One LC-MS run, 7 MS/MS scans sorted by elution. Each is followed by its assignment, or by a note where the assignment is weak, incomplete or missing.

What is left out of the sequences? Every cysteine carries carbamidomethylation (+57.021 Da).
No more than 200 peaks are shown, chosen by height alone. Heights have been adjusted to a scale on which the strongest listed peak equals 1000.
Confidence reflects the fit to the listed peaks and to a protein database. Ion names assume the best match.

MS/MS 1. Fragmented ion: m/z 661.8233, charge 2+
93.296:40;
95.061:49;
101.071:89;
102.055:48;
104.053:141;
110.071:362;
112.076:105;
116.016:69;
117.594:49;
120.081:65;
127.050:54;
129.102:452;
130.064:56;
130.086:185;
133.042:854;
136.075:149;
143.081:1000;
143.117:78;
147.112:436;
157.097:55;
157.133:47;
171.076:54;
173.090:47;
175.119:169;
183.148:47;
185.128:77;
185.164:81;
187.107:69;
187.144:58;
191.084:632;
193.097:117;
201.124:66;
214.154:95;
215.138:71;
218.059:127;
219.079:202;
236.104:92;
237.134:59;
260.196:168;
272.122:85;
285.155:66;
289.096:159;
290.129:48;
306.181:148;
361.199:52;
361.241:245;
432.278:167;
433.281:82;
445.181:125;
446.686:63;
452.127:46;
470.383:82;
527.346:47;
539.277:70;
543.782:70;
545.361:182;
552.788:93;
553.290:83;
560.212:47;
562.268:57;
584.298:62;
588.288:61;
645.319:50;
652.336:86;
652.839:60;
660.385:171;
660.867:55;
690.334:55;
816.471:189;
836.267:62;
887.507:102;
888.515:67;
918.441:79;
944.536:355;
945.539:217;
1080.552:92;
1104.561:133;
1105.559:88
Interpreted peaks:
y1 +K	147.11
y2 +L	260.20
y3 +T	361.24
y4 +A	432.28
y5 +L	545.36
y7 +K[Formyl]D	816.47
y8 +A	887.51
y9 +G	944.54
y10 +C	1104.56
y10++	552.79
b2 +SM	219.08
y1-H2O	129.10
y1-NH3	130.09
y5-H2O	527.35
y10-H2O++	543.78
a2	191.08
internal GAK[Formyl]	285.16
internal CGA	289.10
internal CGAK[Formyl]	445.18
M immonium	104.05
C(cam) immonium	133.04
y4 iso1	433.28
y10++ iso1	553.29
y8 iso1	888.52
y9 iso1	945.54
y10 iso1	1105.56
Likeliest peptide: SMCGAK[Formyl]DLATLK 0.90
Modifications: formylation on K6
Monoisotopic mass: 1321.6370 Da
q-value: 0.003
Taxon: Nitrospira moscoviensis
Measured neutral mass: 1321.632 Da

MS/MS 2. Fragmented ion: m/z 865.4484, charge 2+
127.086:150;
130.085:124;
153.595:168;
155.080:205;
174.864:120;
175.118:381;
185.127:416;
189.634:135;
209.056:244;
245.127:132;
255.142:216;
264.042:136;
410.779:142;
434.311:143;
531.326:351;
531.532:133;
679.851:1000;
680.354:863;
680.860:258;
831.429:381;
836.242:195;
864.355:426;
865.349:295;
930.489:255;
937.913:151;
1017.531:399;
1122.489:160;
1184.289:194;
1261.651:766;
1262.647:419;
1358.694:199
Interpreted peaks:
y1 +R	175.12
y4 +EVK	531.33
y7 +NAD	831.43
y8 +V	930.49
y9 +S	1017.53
y11 +PF	1261.65
y12 +P	1358.69
y12++	679.85
b2 +LA	185.13
internal GP-CO	127.09
internal GP	155.08
internal PF	245.13
y12++ iso1	680.35
y12++ iso2	680.86
y11 iso1	1262.65
Likeliest peptide: LAEGPPFSVNADEVKR with an M+1 precursor 0.99
Modifications: none
Monoisotopic mass: 1727.8842 Da
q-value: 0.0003
Taxon: Nitrospira moscoviensis
Measured neutral mass: 1728.882 Da (M+1 peak)

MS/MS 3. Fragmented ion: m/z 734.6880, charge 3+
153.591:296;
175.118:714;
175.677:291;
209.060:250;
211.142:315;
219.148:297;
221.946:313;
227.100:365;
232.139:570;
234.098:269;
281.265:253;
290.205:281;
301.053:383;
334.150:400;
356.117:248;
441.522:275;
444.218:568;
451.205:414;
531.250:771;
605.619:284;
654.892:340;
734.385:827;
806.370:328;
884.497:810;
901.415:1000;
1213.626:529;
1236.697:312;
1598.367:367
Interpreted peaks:
y1 +R	175.12
y2 +G	232.14
y4 +PD	444.22
y5 +S	531.25
y8 +PSW	901.42
y8++	451.21
b9	884.50
b12 +VDD	1213.63
Likeliest peptide: RVQLTTGAGVDDSPSWSPDGR with an M+1 precursor 0.90
Modifications: none
Monoisotopic mass: 2200.0509 Da
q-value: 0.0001
Taxon: Nitrospira moscoviensis
Measured neutral mass: 2201.042 Da (M+1 peak)

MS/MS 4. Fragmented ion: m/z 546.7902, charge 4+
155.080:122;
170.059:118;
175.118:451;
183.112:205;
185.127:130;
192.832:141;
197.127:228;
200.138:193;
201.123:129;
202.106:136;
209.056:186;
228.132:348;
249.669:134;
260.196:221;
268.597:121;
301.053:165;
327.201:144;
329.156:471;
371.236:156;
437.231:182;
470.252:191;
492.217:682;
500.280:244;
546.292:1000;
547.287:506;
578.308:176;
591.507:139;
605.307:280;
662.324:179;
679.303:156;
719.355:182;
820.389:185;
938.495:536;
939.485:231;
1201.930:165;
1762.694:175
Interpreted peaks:
y2 +IK	260.20
y8	938.50
b3 +RGD	329.16
b4 +Y	492.22
b5 +L	605.31
b6 +G	662.32
b7 +G	719.36
b8 +T	820.39
internal LGG	228.13
internal VQV	327.20
internal PHVTDE	679.30
Likeliest peptide: RGDYLGGTVQVVPHVTDEIK with an M+1 precursor 0.90
Modifications: none
Monoisotopic mass: 2182.1382 Da
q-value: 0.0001
Taxon: Nitrospira moscoviensis
Measured neutral mass: 2183.132 Da (M+1 peak)

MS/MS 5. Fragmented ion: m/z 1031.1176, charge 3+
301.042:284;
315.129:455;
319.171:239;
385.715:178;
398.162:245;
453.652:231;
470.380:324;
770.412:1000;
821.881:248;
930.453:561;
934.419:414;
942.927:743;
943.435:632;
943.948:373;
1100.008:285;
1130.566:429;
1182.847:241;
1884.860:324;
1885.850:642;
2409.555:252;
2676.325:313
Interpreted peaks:
y7	770.41
y7++	385.72
y8 +C	930.45
y10 +SL	1130.57
y17	1884.86
y17++	942.93
y17-NH3++	934.42
internal DQA	315.13
internal PGEN	398.16
y17++ iso1	943.44
y17 iso1	1885.85
Likeliest peptide: NADGSESVDQAMPGENGNWSLCPQNAGRK with an M+2 precursor 0.60; alternatively other 0.40
Measured neutral mass: 3090.331 Da (M+2 peak)

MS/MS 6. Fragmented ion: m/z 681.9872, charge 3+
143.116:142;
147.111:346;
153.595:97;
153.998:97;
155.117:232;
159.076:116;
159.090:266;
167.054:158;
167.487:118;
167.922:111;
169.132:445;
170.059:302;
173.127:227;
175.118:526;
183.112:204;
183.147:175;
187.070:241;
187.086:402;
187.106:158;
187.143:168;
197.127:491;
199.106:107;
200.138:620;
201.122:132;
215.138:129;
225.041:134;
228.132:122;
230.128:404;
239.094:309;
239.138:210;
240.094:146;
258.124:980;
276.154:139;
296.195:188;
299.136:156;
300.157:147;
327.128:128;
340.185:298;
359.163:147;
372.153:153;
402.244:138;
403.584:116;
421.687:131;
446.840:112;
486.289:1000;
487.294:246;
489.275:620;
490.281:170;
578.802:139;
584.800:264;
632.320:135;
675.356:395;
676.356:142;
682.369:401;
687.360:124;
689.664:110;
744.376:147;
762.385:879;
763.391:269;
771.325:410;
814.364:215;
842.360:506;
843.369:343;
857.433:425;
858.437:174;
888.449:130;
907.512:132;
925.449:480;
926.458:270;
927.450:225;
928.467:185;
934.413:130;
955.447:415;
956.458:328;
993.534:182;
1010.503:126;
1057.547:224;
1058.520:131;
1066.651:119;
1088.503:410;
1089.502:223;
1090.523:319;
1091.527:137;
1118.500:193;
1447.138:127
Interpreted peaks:
y1 +R	175.12
y3 +QV	402.24
y4 +S	489.28
y5 +W	675.36
y6 +S	762.39
y7 +Y	925.45
y8 +Y	1088.50
b3 +SRD	359.16
b7	771.33
b8 +A	842.36
b8++	421.69
b9 +L	955.45
b10 +Y	1118.50
y6-H2O	744.38
a8	814.36
a9	927.45
W immonium	159.09
y4 iso1	490.28
y5 iso1	676.36
y6 iso1	763.39
b8 iso1	843.37
y7 iso1	926.46
b9 iso1	956.46
y8 iso1	1089.50
Likeliest peptide: SRDPEGEALYYSWSQVR with an M+1 precursor 0.99
Modifications: none
Monoisotopic mass: 2041.9494 Da
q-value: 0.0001
Taxon: Nitrospira moscoviensis
Measured neutral mass: 2042.940 Da (M+1 peak)

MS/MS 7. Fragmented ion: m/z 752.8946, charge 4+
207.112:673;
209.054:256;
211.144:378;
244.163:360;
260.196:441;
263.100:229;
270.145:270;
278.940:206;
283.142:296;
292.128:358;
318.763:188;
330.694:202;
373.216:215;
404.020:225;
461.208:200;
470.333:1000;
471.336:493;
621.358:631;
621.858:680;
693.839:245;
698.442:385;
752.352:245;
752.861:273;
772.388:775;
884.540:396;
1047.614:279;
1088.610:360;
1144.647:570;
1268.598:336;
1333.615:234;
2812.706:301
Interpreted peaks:
y2 +LK	260.20
y4 +PI	470.33
y6 +LD	698.44
y8 +SV	884.54
y9 +Y	1047.61
y10 +P	1144.65
y11++ +P	621.36
b3 +APT	270.15
y4 iso1	471.34
y11++ iso1	621.86
Likeliest peptide: APTAELRPDQKDEDSLPPYSVLDPILK with an M+1 precursor 0.90
Modifications: none
Monoisotopic mass: 3006.5550 Da
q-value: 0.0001
Taxon: Nitrospira moscoviensis
Measured neutral mass: 3007.549 Da (M+1 peak)

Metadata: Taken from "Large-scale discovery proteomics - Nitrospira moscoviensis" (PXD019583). Origin (species): Nitrospira moscoviensis. The digesting enzyme was trypsin. The mass spectrometer was Q Exactive.